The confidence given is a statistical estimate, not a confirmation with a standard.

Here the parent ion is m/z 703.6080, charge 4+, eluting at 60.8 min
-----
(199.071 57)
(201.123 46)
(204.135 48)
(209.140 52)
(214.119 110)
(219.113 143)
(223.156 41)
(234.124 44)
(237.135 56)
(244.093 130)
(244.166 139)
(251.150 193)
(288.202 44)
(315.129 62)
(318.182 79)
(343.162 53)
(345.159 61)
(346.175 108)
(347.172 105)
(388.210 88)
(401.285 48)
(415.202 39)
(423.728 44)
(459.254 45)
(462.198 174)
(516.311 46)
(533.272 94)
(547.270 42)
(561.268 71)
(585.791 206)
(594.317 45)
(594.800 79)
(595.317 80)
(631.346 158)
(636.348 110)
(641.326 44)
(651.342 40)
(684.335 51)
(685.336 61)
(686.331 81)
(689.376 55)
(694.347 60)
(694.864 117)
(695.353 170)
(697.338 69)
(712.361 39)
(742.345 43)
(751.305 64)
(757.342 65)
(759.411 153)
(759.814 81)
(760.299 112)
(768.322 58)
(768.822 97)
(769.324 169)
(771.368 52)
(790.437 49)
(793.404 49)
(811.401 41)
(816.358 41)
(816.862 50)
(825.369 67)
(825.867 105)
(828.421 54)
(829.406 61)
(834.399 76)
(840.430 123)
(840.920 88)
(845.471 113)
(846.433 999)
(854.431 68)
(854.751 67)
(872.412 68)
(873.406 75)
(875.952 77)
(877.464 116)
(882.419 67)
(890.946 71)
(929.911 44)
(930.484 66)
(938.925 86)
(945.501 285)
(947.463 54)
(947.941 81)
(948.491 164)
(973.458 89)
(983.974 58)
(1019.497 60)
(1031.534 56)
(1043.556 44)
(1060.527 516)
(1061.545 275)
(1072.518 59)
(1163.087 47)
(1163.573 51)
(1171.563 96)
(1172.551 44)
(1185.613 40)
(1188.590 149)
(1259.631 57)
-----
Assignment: LHHVSSLAWLDEHTLVTTSHDAS(fo)VK - 85%
PTMs: formylation on S23; Molecular formula: C124H191N35O40; Calculated monoisotopic mass: 2810.3988 Da; Error: +1.5 ppm; Source protein: WD repeat-containing protein 1 (Wdr1, O88342); Species: Mus musculus; Neutral mass: 2810.403 Da; Order taken from the database: L1-H2, S5-L7, H13-T14, D21-K25
Annotated peaks:
| m/z | ion |
|---|---|
| 547.270 | y5 |
| 684.335 | y6 |
| 771.368 | y7 |
| 872.412 | y8 |
| 973.458 | y9 |
| 1072.518 | y10 |
| 1185.613 | y11 |
| 712.361 | y13^2+ |
| 834.399 | y15^2+ |
| 890.946 | y16^2+ |
| 983.974 | y17^2+ |
| 1019.497 | y18^2+ |
| 1163.087 | y21^2+ |
| 854.431 | y23^3+ |
| 251.150 | b2 |
| 388.210 | b3 |
| 845.471 | b8 |
| 1031.534 | b9 |
| 1259.631 | b11 |
| 694.864 | b12^2+ |
| 882.419 | y16-NH3^2+ |
| 223.156 | a2 |

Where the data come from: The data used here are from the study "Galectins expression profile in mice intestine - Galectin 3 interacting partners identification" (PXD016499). The sample analysed here came from Mus musculus. Experimental condition: strain: C57BL/6; material: jejunum enterocytes. Proteins were proteolysed with trypsin. These are HCD spectra.